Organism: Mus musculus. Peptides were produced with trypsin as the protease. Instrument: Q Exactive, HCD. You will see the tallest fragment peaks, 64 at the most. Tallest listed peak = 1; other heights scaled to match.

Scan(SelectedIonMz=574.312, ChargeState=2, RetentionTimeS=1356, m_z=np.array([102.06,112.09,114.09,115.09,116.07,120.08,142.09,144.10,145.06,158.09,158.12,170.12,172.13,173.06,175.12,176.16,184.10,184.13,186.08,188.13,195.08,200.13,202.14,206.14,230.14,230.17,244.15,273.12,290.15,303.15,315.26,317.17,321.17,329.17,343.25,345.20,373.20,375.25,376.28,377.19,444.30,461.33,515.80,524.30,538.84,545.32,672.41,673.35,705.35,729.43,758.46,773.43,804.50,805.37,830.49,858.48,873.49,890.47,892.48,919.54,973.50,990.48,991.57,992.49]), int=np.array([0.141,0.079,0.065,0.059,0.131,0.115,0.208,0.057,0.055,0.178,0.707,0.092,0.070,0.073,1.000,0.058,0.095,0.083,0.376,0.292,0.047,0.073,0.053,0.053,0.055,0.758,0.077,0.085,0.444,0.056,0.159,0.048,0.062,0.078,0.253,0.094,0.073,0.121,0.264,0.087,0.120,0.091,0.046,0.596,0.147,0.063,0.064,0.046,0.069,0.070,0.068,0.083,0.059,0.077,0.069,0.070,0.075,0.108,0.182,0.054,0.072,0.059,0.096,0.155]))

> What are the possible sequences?
[TMT6plex]-ITK[Succinyl]GEDR
Posterior probability: 90%
Runners-up: nothing close

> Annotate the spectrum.
ion	m/z
y1	175.12
y2	290.15
y6	805.37
b1	343.25
b2	444.30
b3	672.41
b4	729.43
b5	858.48
b6	973.50
y1-NH3	158.09
y2-NH3	273.12
a1	315.26
a5	830.49
imm(E)	102.06
imm(R-NH3)	112.09
cleaved tag	230.17